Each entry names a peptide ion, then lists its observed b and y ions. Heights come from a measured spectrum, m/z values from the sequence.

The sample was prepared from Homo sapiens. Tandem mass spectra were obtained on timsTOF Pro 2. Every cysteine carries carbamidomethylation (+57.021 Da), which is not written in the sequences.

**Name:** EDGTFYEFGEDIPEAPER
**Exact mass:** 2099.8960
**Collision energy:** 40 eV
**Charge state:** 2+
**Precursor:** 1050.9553
401.214 <24> [y3]
403.146 <19> [b4]
472.251 <36> [y4]
550.214 <15> [b5]
601.294 <24> [y5]
698.347 <100> [y6]
713.278 <26> [b6]
811.431 <4> [y7]
842.320 <15> [b7]
926.458 <22> [y8]
989.389 <21> [b8]
1046.410 <17> [b9]
1055.500 <9> [y9]
1112.522 <19> [y10]
1175.453 <15> [b10]
1259.590 <20> [y11]
1290.480 <5> [b11]
1388.633 <10> [y12]
1403.564 <16> [b12]
1500.617 <11> [b13]
$$$$

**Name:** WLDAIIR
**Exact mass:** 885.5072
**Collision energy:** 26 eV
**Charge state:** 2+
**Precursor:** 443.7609
288.203 <6> [y2]
300.171 <5> [b2]
401.287 <7> [y3]
415.198 <6> [b3]
472.324 <19> [y4]
587.351 <100> [y5]
599.319 <7> [b5]
700.435 <78> [y6]
712.403 <5> [b6]
$$$$

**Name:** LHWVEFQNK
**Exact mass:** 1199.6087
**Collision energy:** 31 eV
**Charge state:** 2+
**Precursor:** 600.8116
251.150 <75> [b2]
389.214 <22> [y3]
437.230 <22> [b3]
536.283 <16> [y4]
536.298 <22> [b4]
665.325 <28> [y5]
665.341 <36> [b5]
764.394 <45> [y6]
812.409 <19> [b6]
940.468 <14> [b7]
950.473 <100> [y7]
1054.510 <14> [b8]
1087.532 <19> [y8]
$$$$

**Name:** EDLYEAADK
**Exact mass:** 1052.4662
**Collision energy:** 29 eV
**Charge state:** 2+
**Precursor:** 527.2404
245.077 <5> [b2]
262.140 <16> [y2]
333.177 <19> [y3]
358.161 <9> [b3]
404.214 <30> [y4]
533.257 <56> [y5]
650.267 <5> [b5]
696.320 <100> [y6]
721.304 <6> [b6]
792.341 <10> [b7]
809.404 <36> [y7]
907.368 <5> [b8]
924.431 <20> [y8]
$$$$

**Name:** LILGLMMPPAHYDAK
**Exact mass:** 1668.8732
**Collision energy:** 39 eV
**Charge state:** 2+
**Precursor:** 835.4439
227.175 <68> [b2]
333.177 <65> [y3]
340.259 <14> [b3]
397.281 <53> [b4]
496.240 <47> [y4]
510.365 <100> [b5]
633.299 <53> [y5]
641.405 <51> [b6]
704.336 <45> [y6]
772.446 <48> [b7]
801.389 <30> [y7]
869.499 <16> [b8]
898.442 <87> [y8]
1029.482 <44> [y9]
1160.523 <48> [y10]
1273.607 <14> [y11]
1330.628 <32> [y12]
1443.712 <41> [y13]
1452.738 <14> [b13]
1556.796 <29> [y14]
$$$$

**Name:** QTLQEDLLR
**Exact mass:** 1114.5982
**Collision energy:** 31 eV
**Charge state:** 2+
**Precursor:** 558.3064
230.114 <16> [b2]
288.203 <37> [y2]
343.198 <16> [b3]
401.287 <16> [y3]
516.314 <82> [y4]
600.299 <14> [b5]
645.357 <100> [y5]
773.415 <97> [y6]
828.410 <23> [b7]
886.499 <40> [y7]
987.547 <13> [y8]
$$$$

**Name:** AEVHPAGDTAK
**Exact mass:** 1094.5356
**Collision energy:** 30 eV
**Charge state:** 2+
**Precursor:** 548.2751
319.198 <37> [y3]
434.225 <40> [y4]
437.214 <21> [b4]
605.304 <24> [b6]
659.336 <100> [y7]
777.353 <33> [b8]
796.395 <82> [y8]
878.400 <46> [b9]
895.463 <23> [y9]
949.437 <27> [b10]
1024.506 <8> [y10]
$$$$

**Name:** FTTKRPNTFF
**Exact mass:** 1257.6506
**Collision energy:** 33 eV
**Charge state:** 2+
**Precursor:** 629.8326
249.123 <40> [b2]
313.155 <62> [y2]
625.298 <39> [y5]
634.367 <81> [b5]
731.420 <40> [b6]
781.399 <47> [y6]
845.463 <42> [b7]
909.494 <61> [y7]
946.510 <68> [b8]
1010.542 <100> [y8]
1093.579 <36> [b9]
1111.589 <61> [y9]
$$$$

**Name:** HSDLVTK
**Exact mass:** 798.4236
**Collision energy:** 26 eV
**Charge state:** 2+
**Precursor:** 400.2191
248.160 <35> [y2]
340.125 <55> [b3]
453.209 <100> [b4]
460.313 <13> [y4]
552.278 <45> [b5]
575.340 <26> [y5]
653.325 <11> [b6]
662.372 <46> [y6]
$$$$

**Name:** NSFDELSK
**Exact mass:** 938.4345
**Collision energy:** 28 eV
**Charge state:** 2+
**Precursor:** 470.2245
234.145 <100> [y2]
476.271 <42> [y4]
591.298 <81> [y5]
738.367 <82> [y6]
825.399 <64> [y7]
$$$$

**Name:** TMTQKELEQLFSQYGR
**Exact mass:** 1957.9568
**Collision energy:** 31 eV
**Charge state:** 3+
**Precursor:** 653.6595
233.095 <19> [b2]
379.185 <21> [y6^2+]
395.204 <18> [y3]
462.202 <14> [b4]
481.237 <18> [b8^2+]
499.756 <24> [y8^2+]
523.262 <20> [y4]
545.266 <52> [b9^2+]
590.297 <20> [b5]
601.808 <31> [b10^2+]
610.294 <47> [y5]
718.858 <21> [b12^2+]
719.339 <19> [b6]
749.388 <13> [y12^2+]
757.363 <100> [y6]
782.887 <27> [b13^2+]
813.418 <23> [y13^2+]
832.423 <17> [b7]
863.942 <58> [y14^2+]
864.419 <22> [b14^2+]
870.447 <43> [y7]
929.462 <13> [y15^2+]
961.466 <7> [b8]
998.505 <15> [y8]
1089.525 <13> [b9]
1127.548 <6> [y9]
1240.632 <22> [y10]
1349.677 <12> [b11]
1369.675 <3> [y11]
1497.770 <12> [y12]
$$$$

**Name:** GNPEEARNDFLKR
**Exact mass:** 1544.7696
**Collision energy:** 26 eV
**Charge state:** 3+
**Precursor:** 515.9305
416.298 <3> [y3]
474.772 <11> [y7^2+]
510.291 <19> [y8^2+]
563.366 <13> [y4]
574.812 <13> [y9^2+]
639.333 <14> [y10^2+]
678.393 <6> [y5]
686.336 <2> [b12^2+]
687.860 <100> [y11^2+]
$$$$

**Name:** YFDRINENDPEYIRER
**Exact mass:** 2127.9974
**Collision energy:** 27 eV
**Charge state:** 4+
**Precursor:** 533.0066
433.230 <9> [y6^2+]
481.756 <100> [y7^2+]
539.270 <18> [y8^2+]
573.347 <48> [y4]
695.351 <25> [b5]
717.834 <24> [y11^2+]
809.394 <45> [b6]
938.437 <32> [b7]
$$$$

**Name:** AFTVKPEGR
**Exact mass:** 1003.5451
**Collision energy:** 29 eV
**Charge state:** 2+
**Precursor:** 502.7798
232.140 <15> [y2]
320.160 <22> [b3]
361.183 <10> [y3]
419.229 <4> [b4]
458.236 <54> [y4]
586.331 <52> [y5]
644.377 <8> [b6]
685.399 <31> [y6]
773.419 <4> [b7]
786.447 <100> [y7]
933.515 <4> [y8]
$$$$